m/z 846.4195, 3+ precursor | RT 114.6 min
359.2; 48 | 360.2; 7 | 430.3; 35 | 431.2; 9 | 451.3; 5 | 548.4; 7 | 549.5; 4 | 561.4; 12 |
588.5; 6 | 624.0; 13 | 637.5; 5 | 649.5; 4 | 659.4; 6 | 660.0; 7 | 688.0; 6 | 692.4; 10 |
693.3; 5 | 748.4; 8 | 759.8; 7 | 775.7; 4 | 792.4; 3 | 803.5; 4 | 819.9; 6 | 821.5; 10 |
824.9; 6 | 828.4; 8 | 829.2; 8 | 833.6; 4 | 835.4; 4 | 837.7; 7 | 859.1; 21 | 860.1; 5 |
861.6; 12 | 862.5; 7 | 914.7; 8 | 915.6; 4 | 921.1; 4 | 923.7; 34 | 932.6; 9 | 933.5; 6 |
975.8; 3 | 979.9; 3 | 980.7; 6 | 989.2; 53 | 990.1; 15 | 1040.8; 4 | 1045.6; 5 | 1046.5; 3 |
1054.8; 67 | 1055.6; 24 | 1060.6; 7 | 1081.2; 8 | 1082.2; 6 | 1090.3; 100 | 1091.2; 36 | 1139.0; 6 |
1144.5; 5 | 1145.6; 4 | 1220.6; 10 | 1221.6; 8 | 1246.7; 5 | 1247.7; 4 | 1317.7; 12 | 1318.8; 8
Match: [+304.2071]-TQDVLAQDAAGDNLEMMAPSR, probability 0.99
Molecular formula: C98[13C]7H174N28[15N]2O38S2
Precursor error: +5.7 ppm
Bond coverage: 13 of 20
Protein: Centrosomal protein of 131 kDa (CEP131, Q9UPN4)
Residues: 428-448
Protein's organism: Homo sapiens
Precursor neutral mass: 2536.237 Da
Peak assignments: 359.2 (y3), 430.3 (y4), 561.4 (y5), 692.4 (y6), 821.5 (y7), 1220.6 (y11), 649.5 (b3), 748.4 (b4), 861.6 (b5), 932.6 (b6), 1060.6 (b7), 1246.7 (b9), 624.0 (b9++), 1317.7 (b10), 659.4 (b10++), 688.0 (b11++), 859.1 (b14++), 923.7 (b15++), 989.2 (b16++), 1054.8 (b17++), 1090.3 (b18++), 914.7 (b15-H2O++), 1045.6 (b17-H2O++), 1081.2 (b18-H2O++), 833.6 (a5), 360.2 (y3 isotope), 431.2 (y4 isotope), 693.3 (y6 isotope), 862.5 (b5 isotope), 933.5 (b6 isotope), 1221.6 (y11 isotope), 1247.7 (b9 isotope), 1318.8 (b10 isotope)

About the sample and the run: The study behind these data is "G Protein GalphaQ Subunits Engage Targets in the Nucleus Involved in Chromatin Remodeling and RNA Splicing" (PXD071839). Species: Homo sapiens. enzyme=trypsin. Which instrument and fragmentation? Orbitrap Fusion and CID. The fragment scans are low resolution (about ±0.5 m/z).